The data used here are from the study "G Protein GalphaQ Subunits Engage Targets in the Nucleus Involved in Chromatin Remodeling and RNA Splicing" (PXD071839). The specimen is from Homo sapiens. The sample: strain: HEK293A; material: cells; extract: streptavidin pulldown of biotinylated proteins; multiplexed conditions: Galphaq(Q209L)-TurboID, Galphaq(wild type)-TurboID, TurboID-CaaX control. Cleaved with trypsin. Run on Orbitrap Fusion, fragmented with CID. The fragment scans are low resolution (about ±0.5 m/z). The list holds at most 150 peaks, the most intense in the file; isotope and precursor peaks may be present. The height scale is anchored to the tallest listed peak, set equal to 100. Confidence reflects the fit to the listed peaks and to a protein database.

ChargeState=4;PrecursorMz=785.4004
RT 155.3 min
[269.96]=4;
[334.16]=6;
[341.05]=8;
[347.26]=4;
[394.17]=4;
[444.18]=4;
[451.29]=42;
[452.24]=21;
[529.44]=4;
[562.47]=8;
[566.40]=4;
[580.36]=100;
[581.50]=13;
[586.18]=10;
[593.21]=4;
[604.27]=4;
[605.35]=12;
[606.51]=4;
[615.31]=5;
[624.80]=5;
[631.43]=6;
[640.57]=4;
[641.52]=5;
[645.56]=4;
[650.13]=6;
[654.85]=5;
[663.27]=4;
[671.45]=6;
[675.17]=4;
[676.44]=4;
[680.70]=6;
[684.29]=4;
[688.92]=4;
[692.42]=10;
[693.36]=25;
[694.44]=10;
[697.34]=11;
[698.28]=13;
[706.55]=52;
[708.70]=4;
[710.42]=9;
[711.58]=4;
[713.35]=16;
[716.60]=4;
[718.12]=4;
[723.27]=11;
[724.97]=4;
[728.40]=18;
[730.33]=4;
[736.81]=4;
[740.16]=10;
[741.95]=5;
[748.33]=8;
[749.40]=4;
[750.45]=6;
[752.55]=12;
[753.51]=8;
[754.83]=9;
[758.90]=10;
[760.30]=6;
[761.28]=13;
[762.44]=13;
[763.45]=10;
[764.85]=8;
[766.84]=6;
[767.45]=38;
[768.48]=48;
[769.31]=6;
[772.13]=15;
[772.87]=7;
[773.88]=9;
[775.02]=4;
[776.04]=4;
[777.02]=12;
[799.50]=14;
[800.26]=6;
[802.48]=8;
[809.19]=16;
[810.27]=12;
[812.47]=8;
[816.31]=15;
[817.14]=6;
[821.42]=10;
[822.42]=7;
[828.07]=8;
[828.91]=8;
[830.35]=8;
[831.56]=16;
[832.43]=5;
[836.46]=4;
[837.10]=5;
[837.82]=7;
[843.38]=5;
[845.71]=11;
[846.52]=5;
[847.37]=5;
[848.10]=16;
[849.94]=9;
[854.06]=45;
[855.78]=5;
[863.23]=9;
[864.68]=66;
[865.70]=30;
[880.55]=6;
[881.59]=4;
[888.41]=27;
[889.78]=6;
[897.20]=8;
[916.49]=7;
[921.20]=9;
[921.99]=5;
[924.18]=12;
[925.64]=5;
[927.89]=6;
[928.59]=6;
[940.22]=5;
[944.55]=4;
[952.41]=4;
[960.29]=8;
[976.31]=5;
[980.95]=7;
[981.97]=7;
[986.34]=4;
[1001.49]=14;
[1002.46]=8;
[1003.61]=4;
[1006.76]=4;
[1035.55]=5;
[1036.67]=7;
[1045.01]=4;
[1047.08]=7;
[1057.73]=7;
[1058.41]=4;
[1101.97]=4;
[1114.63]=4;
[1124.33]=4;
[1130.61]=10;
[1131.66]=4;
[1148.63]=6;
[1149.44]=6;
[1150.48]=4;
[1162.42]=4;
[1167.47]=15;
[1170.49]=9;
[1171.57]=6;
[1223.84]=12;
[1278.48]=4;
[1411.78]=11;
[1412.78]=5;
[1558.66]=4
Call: [+42.0106]-SASAQQLAEELQIFGLDC[+57.0215]EEALIEK[+304.2071], probability 99%
Elemental formula: C130[13C]7H221N31[15N]2O48S | Error: -1.2 ppm | Share of listed intensity explained: 28% | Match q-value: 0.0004 | Protein: DNA polymerase alpha subunit B (POLA2, Q14181) | Residues: 2-26 | Protein's organism: Homo sapiens | Measured neutral mass: 3137.572 Da
Fragment matches: 451.29 -> y1, 580.36 -> y2, 581.50 -> y2+i, 615.31 -> b6, 676.44 -> y3-NH3, 693.36 -> y3, 694.44 -> y3+i, 706.55 -> b13²⁺, 710.42 -> b7-H2O, 711.58 -> b7-H2O+i, 728.40 -> b7, 762.44 -> y10²⁺, 799.50 -> b15-H2O²⁺ or b8, 864.68 -> y12²⁺, 921.20 -> y13²⁺, 1170.49 -> b11 or y17²⁺, 1223.84 -> b22²⁺, 1411.78 -> b13, 1412.78 -> b13+i